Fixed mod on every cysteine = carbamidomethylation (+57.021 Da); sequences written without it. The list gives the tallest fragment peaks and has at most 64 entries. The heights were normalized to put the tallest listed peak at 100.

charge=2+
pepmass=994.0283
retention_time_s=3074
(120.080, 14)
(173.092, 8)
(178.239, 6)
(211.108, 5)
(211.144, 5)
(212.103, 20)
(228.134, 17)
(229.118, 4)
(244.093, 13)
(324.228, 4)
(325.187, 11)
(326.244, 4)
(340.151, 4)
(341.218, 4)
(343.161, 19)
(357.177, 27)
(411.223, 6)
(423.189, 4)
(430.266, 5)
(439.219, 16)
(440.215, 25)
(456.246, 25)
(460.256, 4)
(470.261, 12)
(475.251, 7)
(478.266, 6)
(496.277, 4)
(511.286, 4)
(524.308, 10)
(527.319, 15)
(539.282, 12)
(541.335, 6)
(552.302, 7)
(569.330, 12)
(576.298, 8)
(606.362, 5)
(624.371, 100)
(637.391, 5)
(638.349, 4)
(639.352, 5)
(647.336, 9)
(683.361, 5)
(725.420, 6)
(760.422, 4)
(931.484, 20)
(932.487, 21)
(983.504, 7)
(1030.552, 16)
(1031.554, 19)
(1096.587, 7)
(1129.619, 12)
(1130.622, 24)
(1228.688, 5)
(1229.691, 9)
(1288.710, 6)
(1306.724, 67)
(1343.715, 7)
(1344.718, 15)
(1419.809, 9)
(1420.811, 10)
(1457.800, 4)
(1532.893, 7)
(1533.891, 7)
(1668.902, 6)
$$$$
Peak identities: y5 (475.25) | y6 +T (576.30) | y7 +A (647.34) | y8 +I (760.42) | y10 +GN (931.48) | y11 +V (1030.55) | y12 +V (1129.62) | y13 +V (1228.69) | y14 +D (1343.72) | b2 +TA (173.09) | imm F (120.08) | y10 isotope (932.49) | y11 isotope (1031.55)
Likeliest peptide: TAFPNLDVVVGNIATGEAAK
How sure: 90%
Modified residues: none
Elemental formula: C88H143N23O29
Calculated monoisotopic mass: 1986.0422 Da
Precursor mass error: -0.1 ppm
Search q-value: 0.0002
Protein match: Inosine-5'-monophosphate dehydrogenase (guaB, A0A0S3ULB8)
Residues: 280-299
Species: Prevotella intermedia
Stretches of unproven order: T1-A2, F3-L6, G11-N12, G16-K20
Probably co-isolated: LNEVLLPIIEETPPPSVK, charge 2, m/z 994.57; its peaks: b2 (228.13) | b3 (357.18) | y4 (430.27) | b4 (456.25) | y5 (527.32) | b5 (569.33) | y6 (624.37) | y7 (725.42) | y9 (983.50) | y10 (1096.59) | y12 (1306.72) | y13 (1419.81) | y14 (1532.89)

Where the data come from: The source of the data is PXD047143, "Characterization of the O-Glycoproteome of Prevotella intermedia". Material from Prevotella intermedia ATCC 25611 = DSM 20706 was analysed. Experimental condition: strain: ATCC 25611. Digestion protease: trypsin. Acquired on Orbitrap Fusion Lumos with HCD.